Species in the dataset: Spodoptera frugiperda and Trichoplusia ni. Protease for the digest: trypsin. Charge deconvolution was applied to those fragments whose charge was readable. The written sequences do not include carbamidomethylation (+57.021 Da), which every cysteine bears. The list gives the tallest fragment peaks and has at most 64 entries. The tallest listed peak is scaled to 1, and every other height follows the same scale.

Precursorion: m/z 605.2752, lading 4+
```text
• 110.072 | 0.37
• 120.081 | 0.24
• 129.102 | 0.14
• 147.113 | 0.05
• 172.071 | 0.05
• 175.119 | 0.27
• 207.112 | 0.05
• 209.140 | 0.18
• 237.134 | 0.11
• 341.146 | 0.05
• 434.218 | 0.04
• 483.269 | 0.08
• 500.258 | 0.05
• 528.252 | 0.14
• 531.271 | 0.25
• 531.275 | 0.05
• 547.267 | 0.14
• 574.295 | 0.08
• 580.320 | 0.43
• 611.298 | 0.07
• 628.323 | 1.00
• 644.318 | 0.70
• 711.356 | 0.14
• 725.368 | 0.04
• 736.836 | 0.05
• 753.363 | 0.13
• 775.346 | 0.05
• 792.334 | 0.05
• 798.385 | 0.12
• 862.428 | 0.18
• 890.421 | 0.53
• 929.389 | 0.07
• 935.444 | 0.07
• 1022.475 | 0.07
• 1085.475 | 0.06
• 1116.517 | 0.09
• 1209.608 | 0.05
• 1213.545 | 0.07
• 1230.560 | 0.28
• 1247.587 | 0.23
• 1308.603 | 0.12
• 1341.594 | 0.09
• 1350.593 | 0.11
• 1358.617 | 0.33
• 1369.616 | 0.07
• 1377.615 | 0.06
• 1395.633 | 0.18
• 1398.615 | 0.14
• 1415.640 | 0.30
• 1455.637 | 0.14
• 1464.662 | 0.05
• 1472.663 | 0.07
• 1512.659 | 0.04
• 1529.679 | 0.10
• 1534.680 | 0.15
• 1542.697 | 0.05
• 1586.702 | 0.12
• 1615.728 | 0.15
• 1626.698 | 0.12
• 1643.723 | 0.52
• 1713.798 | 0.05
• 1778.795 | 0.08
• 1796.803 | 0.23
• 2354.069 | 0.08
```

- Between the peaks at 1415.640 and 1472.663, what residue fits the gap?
  The spacing of 57.023 matches glycine (G), whose residue mass is 57.021.

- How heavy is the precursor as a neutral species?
  (m/z − 1.00728) × 4 = 2417.072 Da.

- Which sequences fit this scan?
  GRENAPQHPENQGGGGGM[+15.9949]PPMQR (prob. 0.95)

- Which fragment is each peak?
  110.072 (imm. H); 172.071 (int. GGG); 175.119 (y1); 341.146 (int. PEN); 434.218 (y3); 500.258 (a5); 528.252 (b5); 531.271 (y4); 611.298 (y5-NH3); 628.323 (y5); 711.356 (y6-CH4SO); 725.368 (a7); 736.836 (b14++); 753.363 (b7); 862.428 (a8); 890.421 (b8); 929.389 (y9-NH3); 1116.517 (b10); 1230.560 (b11); 1341.594 (b12-NH3); 1358.617 (b12); 1398.615 (b13-NH3); 1415.640 (b13); 1455.637 (b14-NH3); 1464.662 (y15-CH4SO); 1472.663 (b14); 1512.659 (b15-NH3); 1529.679 (b15); 1586.702 (b16); 1615.728 (a17); 1626.698 (b17-NH3); 1643.723 (b17)